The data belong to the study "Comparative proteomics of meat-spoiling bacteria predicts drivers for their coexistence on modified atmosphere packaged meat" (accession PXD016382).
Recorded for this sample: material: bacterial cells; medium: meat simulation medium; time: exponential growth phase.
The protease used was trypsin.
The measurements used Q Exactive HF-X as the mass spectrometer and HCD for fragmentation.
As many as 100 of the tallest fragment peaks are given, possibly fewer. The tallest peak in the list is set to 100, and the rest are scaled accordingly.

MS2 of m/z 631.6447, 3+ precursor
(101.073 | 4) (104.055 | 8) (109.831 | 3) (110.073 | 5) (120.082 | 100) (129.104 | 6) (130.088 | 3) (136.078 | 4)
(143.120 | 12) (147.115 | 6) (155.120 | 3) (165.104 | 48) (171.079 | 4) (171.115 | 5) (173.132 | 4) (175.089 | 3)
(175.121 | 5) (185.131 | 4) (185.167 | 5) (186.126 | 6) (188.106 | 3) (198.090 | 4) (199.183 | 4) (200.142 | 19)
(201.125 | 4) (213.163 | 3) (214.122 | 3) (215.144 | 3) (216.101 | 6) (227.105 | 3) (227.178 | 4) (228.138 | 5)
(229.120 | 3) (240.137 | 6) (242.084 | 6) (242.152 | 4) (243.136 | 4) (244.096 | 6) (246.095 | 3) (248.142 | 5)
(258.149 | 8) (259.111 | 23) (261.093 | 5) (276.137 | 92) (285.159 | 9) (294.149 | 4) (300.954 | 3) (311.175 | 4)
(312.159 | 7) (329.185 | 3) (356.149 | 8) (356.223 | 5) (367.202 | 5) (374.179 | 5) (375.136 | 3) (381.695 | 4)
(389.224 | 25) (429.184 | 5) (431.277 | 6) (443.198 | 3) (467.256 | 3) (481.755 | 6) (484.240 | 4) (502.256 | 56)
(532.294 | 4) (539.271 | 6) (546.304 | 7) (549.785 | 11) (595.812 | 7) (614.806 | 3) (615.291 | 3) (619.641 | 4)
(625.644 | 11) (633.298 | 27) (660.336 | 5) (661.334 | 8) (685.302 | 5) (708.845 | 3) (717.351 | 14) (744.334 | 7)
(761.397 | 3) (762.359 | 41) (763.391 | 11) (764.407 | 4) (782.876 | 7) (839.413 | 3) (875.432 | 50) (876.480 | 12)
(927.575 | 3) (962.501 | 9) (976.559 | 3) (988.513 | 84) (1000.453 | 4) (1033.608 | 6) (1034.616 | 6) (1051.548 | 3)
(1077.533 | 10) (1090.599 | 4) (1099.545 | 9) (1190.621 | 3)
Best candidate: QSLMNELDSLTDDKQR 0.99
Monoisotopic mass: 1891.8946 Da; Share of listed intensity explained: 16%; Cleavages seen: 12 of 15; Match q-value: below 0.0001; Measured neutral mass: 1891.912 Da
Fragment assignments:
mz,ion
175.12,y1
431.28,y3
546.30,y4
661.33,y5
381.70,y6^2+
962.50,y8
481.76,y8^2+
1077.53,y9
539.27,y9^2+
1190.62,y10
595.81,y10^2+
660.34,y11^2+
717.35,y12^2+
782.88,y13^2+
839.41,y14^2+
216.10,b2
329.19,b3
708.85,y12-17^2+
198.09,b2-18
311.18,b3-18
312.16,b3-17
443.20,b4-17
685.30,b6-18
1000.45,b9-18
101.07,a1
188.11,a2
625.64,precursor-18^3+
104.06,Imm-M
Likely interfering peptide: FQLLEMPEEK/2 at m/z 632.33, with y1 147.12, b2 276.14, b3 389.22, y4 502.26, y5 633.30, y7 875.43, y8 988.51